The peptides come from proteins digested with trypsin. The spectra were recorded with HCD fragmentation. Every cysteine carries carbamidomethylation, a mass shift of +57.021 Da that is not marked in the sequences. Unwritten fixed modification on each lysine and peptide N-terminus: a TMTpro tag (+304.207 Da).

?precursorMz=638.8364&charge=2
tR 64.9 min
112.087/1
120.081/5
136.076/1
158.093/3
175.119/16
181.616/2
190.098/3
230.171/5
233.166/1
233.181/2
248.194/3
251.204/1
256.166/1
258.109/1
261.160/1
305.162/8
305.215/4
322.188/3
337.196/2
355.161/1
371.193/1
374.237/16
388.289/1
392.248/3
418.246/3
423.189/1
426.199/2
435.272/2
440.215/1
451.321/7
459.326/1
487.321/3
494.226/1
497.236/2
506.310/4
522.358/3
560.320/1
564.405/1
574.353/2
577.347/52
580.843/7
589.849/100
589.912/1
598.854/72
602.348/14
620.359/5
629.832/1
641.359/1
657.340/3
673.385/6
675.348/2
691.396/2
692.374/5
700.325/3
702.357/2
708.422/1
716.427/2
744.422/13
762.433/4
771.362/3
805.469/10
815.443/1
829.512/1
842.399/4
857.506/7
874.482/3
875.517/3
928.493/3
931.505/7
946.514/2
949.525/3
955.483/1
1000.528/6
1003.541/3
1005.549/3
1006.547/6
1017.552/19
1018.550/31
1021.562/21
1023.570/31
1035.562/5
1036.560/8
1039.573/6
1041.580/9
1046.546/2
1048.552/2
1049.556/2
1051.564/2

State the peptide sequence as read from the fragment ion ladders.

From precursor m/z 638.8364 and charge 2+, the neutral mass comes to 1275.658 Da.

We read the y series from the C-terminus, starting from water plus a proton (19.018):
y1 175.119: +156.101 = R
y2 322.188: +147.069 = F
y3 435.272: +113.084 = L/I
y4 506.310: +71.038 = A
y5 577.347: +71.037 = A
y6 692.374: +115.027 = D
MH+ exceeds the last y ion by 584.29, corresponding to a stretch of undetermined residues

From the N-terminus, the b series, with one proton (1.007) as its origin:
b? 700.325: +699.318 = a stretch of undetermined residues
b? 771.362: +71.037 = A
b? 842.399: +71.037 = A
b? 955.483: +113.084 = L/I
Mass difference, last b ion to MH+ minus H2O: 303.17 = a gap consistent with F + R

These singly charged ions give only part of the sequence: <gap 584.29>DAALFR. Mass does not tell L from I, so L stands for either.

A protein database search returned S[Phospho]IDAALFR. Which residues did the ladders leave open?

Gap 584.29 -> [TMTpro]-S[Phospho]I (584.290)
Calculated mass 1275.655 Da; observed 1275.658 Da.

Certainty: very strong, 99%
Explained peaks: y1 +R (175.12), y2 +F (322.19), y3 +L (435.27), y4 +A (506.31), y5 +A (577.35), y6 +D (692.37), b3 +S[Phospho]ID (700.33), b4 +A (771.36), b5 +A (842.40), b6 +L (955.48), y1-NH3 (158.09), y2-NH3 (305.16), y3-NH3 (418.25), y5-NH3 (560.32), y6-NH3 (675.35), b2-H3PO4 (487.32), b3-H3PO4 (602.35), b4-H3PO4 (673.39), b5-H3PO4 (744.42), b6-H3PO4 (857.51), prec-H3PO4^2 (589.85), prec-H2O^2 (629.83), LF-CO internal (233.17), AAL internal (256.17), DAA internal (258.11), LF internal (261.16), IDAA internal (371.19), immonium R-NH3 (112.09), immonium F (120.08), whole tag (305.22)